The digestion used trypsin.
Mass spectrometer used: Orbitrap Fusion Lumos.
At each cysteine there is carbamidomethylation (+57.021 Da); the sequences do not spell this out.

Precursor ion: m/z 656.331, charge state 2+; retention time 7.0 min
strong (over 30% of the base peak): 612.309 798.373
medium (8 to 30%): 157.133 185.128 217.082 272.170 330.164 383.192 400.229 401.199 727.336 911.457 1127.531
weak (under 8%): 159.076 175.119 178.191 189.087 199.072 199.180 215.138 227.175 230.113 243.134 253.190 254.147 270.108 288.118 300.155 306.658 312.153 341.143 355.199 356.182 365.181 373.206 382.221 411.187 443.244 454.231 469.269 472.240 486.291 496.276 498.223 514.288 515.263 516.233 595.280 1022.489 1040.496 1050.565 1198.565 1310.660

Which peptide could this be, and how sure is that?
{"LASELADPDQPR": 0.99}

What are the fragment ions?
157.133 a2, 159.076 internal-AS, 175.119 y1, 185.128 b2, 189.087 internal-SE-CO, 199.072 internal-SE-H2O, 215.138 internal-EL-CO, 217.082 internal-SE, 243.134 internal-EL, 254.147 b3-H2O, 270.108 internal-ASE-H2O, 272.170 y2, 288.118 internal-ASE, 300.155 internal-LAD, 312.153 internal-SEL-H2O, 330.164 internal-SEL, 341.143 internal-PDQ, 373.206 a4, 382.221 y3-H2O, 383.192 b4-H2O, 400.229 y3, 401.199 b4, 486.291 a5, 496.276 b5-H2O, 514.288 b5, 595.280 y5-NH3, 612.309 y5, 727.336 y6, 798.373 y7, 911.457 y8, 1040.496 b10, 1127.531 y10, 1198.565 y11

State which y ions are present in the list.
y1, y2, y3, y5, y6, y7, y8, y10 and y11.

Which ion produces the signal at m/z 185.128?
The ion observed at m/z 185.128 is b2. It represents the first 2 residues (LA), charge 1+.

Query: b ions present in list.
b2, b4, b5 and b10.